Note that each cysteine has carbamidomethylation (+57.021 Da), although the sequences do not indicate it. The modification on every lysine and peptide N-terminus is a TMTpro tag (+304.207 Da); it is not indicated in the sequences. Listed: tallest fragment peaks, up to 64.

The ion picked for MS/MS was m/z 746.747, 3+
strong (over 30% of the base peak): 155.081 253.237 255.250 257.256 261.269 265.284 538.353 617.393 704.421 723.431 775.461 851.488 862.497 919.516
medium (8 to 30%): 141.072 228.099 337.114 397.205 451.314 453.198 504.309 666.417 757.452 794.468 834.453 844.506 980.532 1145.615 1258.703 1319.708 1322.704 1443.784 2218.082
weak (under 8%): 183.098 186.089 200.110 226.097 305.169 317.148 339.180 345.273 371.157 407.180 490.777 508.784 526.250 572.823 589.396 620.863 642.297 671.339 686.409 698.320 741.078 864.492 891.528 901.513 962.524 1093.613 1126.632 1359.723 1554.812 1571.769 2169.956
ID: AGAISASGPELEGAGQSK
Match probability: 99%
Mods: only the fixed ones; Theoretical neutral mass: 2237.2149 Da; Matched intensity: 54%; Bond coverage: 14 of 17; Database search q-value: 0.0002; Precursor neutral mass: 2237.219 Da; Residues the ladder does not order: A1-A3, P9-E10
Peak labels: 723.431 -> y4 | 851.488 -> y6 | 919.516 -> b8 | 775.461 -> b6 | 617.393 -> b4 | 538.353 -> y2 | 704.421 -> b5 | 862.497 -> b7 | 155.081 -> internal GP | 1145.615 -> b10 | 794.468 -> y5 | 980.532 -> y7 | 504.309 -> b3 | 757.452 -> b6-H2O | 451.314 -> y1 | 1319.708 -> y10 | 397.205 -> internal GPEL | 834.453 -> y6-NH3 | 1258.703 -> b11 | 666.417 -> y3 | 1093.613 -> y8 | 1554.812 -> b15-H2O | 901.513 -> b8-H2O | 686.409 -> b5-H2O | 741.078 -> parent-NH3³⁺ | 490.777 -> y7²⁺ | 186.089 -> internal GQ | 962.524 -> y7-H2O | 526.250 -> internal PELEG | 589.396 -> a4 | 371.157 -> internal SGPE | 1359.723 -> y11-NH3

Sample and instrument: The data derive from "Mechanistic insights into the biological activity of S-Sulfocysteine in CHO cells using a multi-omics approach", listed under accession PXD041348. The sample was obtained from Cricetulus griseus. Digested with trypsin. Acquisition instrument: timsTOF Pro.